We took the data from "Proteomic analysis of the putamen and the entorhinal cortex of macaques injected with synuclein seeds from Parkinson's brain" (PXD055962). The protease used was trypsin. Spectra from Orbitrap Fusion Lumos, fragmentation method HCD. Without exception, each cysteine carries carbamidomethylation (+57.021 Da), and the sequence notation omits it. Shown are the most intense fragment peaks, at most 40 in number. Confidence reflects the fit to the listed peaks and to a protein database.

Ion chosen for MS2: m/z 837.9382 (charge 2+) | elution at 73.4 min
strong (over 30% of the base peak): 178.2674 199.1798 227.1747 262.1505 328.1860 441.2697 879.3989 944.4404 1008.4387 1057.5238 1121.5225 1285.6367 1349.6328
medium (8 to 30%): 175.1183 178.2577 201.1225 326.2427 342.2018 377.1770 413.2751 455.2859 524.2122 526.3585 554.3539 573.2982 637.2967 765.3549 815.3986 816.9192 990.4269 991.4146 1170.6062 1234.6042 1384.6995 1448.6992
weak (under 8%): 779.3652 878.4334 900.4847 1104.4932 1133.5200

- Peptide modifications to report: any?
  Yes, it bears oxidation on M11.

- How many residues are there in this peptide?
  The peptide has 14 residues.

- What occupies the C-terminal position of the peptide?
  Arginine, i.e. R.

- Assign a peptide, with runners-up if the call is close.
  1. ILVDILENQLM[+15.9949]DSR (confidence 0.99)

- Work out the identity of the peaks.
  175.12: y1, 199.18: a2, 227.17: b2, 262.15: y2, 326.24: b3, 328.19: internal LVD, 342.20: internal DIL, 377.18: y3, 413.28: a4, 441.27: b4, 524.21: y4, 526.36: a5, 554.35: b5, 573.30: y5-CH4SO, 637.30: y5, 765.35: y6, 815.40: y7-CH4SO, 879.40: y7, 944.44: y8-CH4SO, 990.43: y8-H2O, 991.41: y8-NH3, 1008.44: y8, 1057.52: y9-CH4SO, 1104.49: y9-NH3, 1121.52: y9, 1170.61: y10-CH4SO, 1234.60: y10, 1285.64: y11-CH4SO, 1349.63: y11, 1384.70: y12-CH4SO, 1448.70: y12